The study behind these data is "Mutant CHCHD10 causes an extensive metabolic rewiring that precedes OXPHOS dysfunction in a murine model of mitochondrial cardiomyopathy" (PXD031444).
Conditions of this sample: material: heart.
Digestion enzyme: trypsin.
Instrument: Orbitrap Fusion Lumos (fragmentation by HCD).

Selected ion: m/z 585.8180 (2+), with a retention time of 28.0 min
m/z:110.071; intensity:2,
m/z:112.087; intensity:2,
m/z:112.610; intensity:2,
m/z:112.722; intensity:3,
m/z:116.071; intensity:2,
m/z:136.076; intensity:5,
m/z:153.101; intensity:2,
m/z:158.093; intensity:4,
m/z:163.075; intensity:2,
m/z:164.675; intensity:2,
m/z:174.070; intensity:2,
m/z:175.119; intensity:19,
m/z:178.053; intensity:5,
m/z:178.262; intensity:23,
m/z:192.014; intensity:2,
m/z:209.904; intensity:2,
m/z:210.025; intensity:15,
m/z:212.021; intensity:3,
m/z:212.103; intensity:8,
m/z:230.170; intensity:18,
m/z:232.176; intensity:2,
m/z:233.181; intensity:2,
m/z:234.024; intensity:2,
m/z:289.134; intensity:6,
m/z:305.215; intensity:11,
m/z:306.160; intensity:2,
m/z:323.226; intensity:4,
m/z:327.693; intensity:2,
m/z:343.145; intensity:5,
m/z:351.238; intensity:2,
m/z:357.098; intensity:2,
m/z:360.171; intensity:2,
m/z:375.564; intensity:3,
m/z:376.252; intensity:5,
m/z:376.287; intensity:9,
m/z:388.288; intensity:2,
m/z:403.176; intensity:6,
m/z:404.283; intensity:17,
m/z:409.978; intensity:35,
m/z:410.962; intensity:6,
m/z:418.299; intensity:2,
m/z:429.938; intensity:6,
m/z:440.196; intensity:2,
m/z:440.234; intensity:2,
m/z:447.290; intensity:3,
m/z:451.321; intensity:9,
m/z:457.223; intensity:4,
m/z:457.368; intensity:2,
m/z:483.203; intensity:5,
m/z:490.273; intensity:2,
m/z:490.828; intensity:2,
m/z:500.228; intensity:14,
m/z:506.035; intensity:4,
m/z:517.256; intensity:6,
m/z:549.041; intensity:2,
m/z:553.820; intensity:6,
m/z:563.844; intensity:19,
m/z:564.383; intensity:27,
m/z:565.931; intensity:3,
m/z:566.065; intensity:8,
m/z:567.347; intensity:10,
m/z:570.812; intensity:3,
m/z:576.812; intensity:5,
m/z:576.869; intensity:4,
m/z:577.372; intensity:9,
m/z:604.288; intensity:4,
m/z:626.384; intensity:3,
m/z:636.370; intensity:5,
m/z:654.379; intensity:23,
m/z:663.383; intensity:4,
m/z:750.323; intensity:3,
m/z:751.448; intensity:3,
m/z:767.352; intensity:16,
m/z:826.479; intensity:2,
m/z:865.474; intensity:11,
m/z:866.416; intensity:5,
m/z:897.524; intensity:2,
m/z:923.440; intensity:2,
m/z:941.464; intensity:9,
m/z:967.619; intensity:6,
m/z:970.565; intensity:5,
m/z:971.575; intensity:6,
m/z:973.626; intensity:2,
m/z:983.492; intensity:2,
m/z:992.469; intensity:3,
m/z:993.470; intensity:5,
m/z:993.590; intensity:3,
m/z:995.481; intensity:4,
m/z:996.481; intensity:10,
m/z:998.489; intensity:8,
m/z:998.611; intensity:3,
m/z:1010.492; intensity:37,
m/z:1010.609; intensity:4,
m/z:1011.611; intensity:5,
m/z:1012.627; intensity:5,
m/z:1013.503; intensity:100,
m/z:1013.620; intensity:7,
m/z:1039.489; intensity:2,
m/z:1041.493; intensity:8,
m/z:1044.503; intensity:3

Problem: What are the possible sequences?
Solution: {"[TMTpro]-VYSPNMR": "confident"}

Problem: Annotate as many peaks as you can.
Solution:
175.119,y1
306.160,y2
517.256,y4
604.288,y5
767.352,y6
404.283,b1
567.347,b2
654.379,b3
865.474,b5
158.093,y1-NH3
289.134,y2-NH3
403.176,y3-NH3
500.228,y4-NH3
750.323,y6-NH3
636.370,b3-H2O
376.287,a1
626.384,a3
576.812,precursor-H2O²⁺
343.145,int PNM
112.087,Imm-R-NH3
136.076,Imm-Y
305.215,cleaved tag

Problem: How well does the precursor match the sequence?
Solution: The calculated m/z equals 585.8167; accordingly, the error equals +2.3 ppm.

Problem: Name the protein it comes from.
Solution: AMP deaminase 3 (Ampd3, O08739), residues 461 to 467.